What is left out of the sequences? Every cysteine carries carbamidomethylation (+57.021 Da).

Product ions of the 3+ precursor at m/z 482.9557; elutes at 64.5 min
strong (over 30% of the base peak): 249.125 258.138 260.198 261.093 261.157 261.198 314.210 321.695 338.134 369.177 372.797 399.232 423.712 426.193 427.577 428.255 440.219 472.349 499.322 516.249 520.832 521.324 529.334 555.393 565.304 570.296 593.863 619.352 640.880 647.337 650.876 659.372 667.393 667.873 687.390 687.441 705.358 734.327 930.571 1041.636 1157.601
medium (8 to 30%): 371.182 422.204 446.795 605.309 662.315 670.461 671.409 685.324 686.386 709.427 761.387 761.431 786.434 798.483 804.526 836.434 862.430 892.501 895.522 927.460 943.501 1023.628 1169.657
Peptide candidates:
- IFEKEINTVLLK (confidence 0.99)
PTMs: none | Elemental formula: C68H115N15O19 | Precursor error: -2.8 ppm | Bond coverage: 8 of 11 | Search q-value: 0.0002 | Stretches of unproven order: K4-E5, N7-T8, V9-L10
Interpreted peaks: y2 = 260.198; y4 = 472.349; y6 = 687.441; y9++ = 529.334; y10++ = 593.863; y11++ = 667.393; b2 = 261.157; b5 = 647.337; b11++ = 650.876; y5-H2O = 555.393; b10-H2O = 1169.657; internal-TVL = 314.210

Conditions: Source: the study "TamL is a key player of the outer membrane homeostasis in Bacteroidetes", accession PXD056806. The sample was sourced from Flavobacterium johnsoniae. Recorded for this sample: medium: CYE medium. Enzyme used for proteolysis: trypsin. Measurements were performed with timsTOF Pro as the instrument.